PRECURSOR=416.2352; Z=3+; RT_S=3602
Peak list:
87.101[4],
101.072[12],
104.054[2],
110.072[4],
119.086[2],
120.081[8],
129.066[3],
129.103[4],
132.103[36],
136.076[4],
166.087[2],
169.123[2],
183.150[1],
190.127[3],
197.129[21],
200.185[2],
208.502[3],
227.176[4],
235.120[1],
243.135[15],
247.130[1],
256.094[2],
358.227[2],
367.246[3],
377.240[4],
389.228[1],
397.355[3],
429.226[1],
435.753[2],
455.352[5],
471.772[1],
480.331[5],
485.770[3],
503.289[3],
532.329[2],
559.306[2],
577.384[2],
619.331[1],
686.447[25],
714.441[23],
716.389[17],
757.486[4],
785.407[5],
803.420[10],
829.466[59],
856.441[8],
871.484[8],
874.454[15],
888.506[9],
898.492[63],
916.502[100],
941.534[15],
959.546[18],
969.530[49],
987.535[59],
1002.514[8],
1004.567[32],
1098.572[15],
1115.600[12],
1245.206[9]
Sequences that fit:
  LPRLPHDSAQL [firm, 99%]
Mods: none; Calculated monoisotopic mass: 1245.6830 Da; Explained intensity: 72%; Measured neutral mass: 1245.684 Da
Assigned peaks:
132.103 y_1
367.246 b_3
480.331 b_4
577.384 b_5
714.441 b_6
829.466 b_7
916.502 b_8
987.535 b_9
1115.600 b_10
243.135 y_2-NH3
898.492 b_8-H2O
969.530 b_9-H2O
1098.572 b_10-NH3
183.150 a_2
686.447 a_6
888.506 a_8
959.546 a_9
235.120 internal PH
716.389 internal PRLPHD
101.072 imm(Q)
110.072 imm(H)

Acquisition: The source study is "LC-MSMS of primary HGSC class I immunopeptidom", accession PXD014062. The sample was taken from Homo sapiens. Tumor homogenized in CHAPS lysis buffer; MHC class I peptides immunoprecipitated with W6/32 antibody beads, dried; nano-LC C18 56-min gradient on Q Exactive HF, data-dependent top-20 MS/MS. The sample: material: ovarian tumor tissue; clinical group: high-grade serous ovarian carcinoma; extract: MHC class I immunoprecipitated peptides (W6/32). Enzyme: none (no digestion step). Acquired on Q Exactive HF.